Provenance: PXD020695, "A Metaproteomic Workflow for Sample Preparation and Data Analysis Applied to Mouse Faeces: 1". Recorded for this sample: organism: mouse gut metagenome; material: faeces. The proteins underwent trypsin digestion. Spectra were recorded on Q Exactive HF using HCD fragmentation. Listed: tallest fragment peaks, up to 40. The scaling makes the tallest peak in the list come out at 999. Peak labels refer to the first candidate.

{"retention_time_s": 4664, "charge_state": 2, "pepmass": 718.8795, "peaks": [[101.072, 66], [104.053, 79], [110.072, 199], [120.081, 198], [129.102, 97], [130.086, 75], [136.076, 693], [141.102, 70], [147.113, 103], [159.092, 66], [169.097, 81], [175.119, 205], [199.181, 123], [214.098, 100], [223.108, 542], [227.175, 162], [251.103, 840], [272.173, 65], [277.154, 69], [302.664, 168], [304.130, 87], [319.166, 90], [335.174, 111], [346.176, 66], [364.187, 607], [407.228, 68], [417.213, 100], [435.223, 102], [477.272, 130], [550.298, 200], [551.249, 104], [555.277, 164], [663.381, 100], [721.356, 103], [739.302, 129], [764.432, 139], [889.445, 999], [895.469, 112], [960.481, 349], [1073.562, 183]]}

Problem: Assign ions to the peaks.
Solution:
147.113: y1 +K
335.174: y3 +GM
551.249: y5 +TD
721.356: y7 +GL
889.445: y9 +PA
960.481: y10 +A
1073.562: y11 +L
251.103: b2 +SY
364.187: b3 +I
477.272: b4 +L
129.102: y1-H2O
130.086: y1-NH3
346.176: b3-H2O
223.108: a2
141.102: internal AP-CO
169.097: internal AP
199.181: internal IL-CO
227.175: internal IL
277.154: internal YI
555.277: internal PAGLTD
104.053: immonium M
136.076: immonium Y

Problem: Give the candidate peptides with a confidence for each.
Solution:
  SYILAPAGLTDGMK | 99%

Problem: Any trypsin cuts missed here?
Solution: None present.

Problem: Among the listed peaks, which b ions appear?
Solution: b2, b3 and b4.

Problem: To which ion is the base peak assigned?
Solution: m/z 889.445, ion y9, the last 9 residues (PAGLTDGMK), charge 1+.

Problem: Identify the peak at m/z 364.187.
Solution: The peak at m/z 364.187 belongs to b3, i.e. the first 3 residues (SYI), charge 1+.